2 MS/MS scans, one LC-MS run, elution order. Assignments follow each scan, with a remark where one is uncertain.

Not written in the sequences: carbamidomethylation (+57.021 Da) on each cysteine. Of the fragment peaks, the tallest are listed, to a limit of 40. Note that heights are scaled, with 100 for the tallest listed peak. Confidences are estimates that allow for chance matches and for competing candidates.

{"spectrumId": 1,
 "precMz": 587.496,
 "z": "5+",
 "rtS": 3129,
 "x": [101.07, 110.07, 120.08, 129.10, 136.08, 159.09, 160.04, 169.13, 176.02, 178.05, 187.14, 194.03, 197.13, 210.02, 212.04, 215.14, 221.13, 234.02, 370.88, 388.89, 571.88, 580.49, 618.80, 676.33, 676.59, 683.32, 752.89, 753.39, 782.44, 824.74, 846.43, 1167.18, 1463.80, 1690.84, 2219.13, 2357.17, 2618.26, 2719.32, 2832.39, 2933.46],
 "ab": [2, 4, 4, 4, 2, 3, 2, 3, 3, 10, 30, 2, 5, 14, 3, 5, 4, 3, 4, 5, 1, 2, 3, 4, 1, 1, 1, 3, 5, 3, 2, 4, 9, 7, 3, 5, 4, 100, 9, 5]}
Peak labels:
101.07: immonium Q
110.07: immonium H
120.08: immonium F
136.08: immonium Y
159.09: immonium W
187.14: a2
197.13: b2-H2O
215.14: b2
752.89: y12 2+
1690.84: y13
2219.13: y18
2618.26: y21
2719.32: y22
2832.39: y23
ID: TLTFDHSLEAQWTKWKAMHNRLYG (confidence 90%)

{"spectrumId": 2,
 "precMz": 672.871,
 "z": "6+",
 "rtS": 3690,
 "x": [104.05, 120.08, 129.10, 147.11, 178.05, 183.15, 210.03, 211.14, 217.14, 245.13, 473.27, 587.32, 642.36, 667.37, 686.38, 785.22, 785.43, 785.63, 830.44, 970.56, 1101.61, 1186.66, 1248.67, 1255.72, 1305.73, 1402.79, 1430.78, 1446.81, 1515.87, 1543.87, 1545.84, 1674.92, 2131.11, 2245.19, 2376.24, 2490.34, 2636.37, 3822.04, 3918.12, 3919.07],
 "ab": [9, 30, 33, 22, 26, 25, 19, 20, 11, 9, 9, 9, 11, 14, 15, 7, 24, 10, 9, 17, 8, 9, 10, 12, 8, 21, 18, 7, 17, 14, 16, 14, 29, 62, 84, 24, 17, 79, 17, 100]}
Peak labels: none made
ID: unidentified

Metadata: Biological source: Homo sapiens. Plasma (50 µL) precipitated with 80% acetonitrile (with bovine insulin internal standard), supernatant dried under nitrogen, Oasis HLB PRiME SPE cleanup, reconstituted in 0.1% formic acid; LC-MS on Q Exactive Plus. Experimental condition: material: blood plasma; extract: acetonitrile precipitation and HLB solid-phase extraction (peptides). A protease was not used on the sample before the peptides were measured.